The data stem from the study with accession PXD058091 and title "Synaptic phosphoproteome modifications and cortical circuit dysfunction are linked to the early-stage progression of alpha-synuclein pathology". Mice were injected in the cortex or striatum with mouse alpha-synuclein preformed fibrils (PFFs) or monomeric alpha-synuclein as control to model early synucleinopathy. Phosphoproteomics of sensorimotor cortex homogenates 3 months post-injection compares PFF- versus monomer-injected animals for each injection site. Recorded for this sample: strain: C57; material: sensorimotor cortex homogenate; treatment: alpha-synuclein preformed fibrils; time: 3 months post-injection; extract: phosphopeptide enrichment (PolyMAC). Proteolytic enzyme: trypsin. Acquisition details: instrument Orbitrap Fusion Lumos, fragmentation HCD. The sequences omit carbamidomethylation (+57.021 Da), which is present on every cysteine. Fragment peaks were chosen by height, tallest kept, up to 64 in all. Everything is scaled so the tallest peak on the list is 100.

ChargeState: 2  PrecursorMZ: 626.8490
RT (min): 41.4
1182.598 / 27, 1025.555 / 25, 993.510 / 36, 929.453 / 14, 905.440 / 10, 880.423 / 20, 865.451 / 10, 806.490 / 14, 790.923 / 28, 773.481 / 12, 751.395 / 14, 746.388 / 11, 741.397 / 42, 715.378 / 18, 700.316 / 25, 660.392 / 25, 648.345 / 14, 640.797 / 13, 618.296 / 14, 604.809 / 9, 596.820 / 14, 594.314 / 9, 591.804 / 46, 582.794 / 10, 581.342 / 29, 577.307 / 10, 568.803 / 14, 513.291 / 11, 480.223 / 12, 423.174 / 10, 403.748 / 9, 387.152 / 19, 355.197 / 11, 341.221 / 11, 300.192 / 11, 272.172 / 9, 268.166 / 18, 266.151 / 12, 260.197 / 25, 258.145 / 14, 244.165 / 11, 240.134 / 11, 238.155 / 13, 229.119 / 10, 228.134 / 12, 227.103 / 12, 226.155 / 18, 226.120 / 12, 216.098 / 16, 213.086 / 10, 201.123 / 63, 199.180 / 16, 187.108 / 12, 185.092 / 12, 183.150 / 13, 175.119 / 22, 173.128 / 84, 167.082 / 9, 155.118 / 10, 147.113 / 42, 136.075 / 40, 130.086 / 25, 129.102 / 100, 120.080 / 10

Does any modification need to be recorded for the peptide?
No, there is none to report.

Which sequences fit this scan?
VQDHIASELLK
Estimated confidence: near certain

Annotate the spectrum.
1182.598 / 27 ?, 1025.555 / 25 y9+, 993.510 / 36 b9+, 929.453 / 14 ?, 905.440 / 10 ?, 880.423 / 20 b8+, 865.451 / 10 ?, 806.490 / 14 ?, 790.923 / 28 ?, 773.481 / 12 y7+, 751.395 / 14 ?, 746.388 / 11 ?, 741.397 / 42 ?, 715.378 / 18 ?, 700.316 / 25 ?, 660.392 / 25 y6+, 648.345 / 14 ?, 640.797 / 13 ?, 618.296 / 14 ?, 604.809 / 9 ?, 596.820 / 14 ?, 594.314 / 9 ?, 591.804 / 46 ?, 582.794 / 10 ?, 581.342 / 29 ?, 577.307 / 10 y10++, 568.803 / 14 y10-NH3++, 513.291 / 11 y9++, 480.223 / 12 b4+, 423.174 / 10 ?, 403.748 / 9 ?, 387.152 / 19 ?, 355.197 / 11 ?, 341.221 / 11 ?, 300.192 / 11 ?, 272.172 / 9 ?, 268.166 / 18 ?, 266.151 / 12 ?, 260.197 / 25 y2+, 258.145 / 14 ?, 244.165 / 11 ?, 240.134 / 11 ?, 238.155 / 13 ?, 229.119 / 10 ?, 228.134 / 12 b2+, 227.103 / 12 ?, 226.155 / 18 ?, 226.120 / 12 ?, 216.098 / 16 ?, 213.086 / 10 ?, 201.123 / 63 ?, 199.180 / 16 ?, 187.108 / 12 ?, 185.092 / 12 ?, 183.150 / 13 ?, 175.119 / 22 ?, 173.128 / 84 ?, 167.082 / 9 ?, 155.118 / 10 ?, 147.113 / 42 y1+, 136.075 / 40 ?, 130.086 / 25 y1-NH3+, 129.102 / 100 y1-H2O+, 120.080 / 10 ?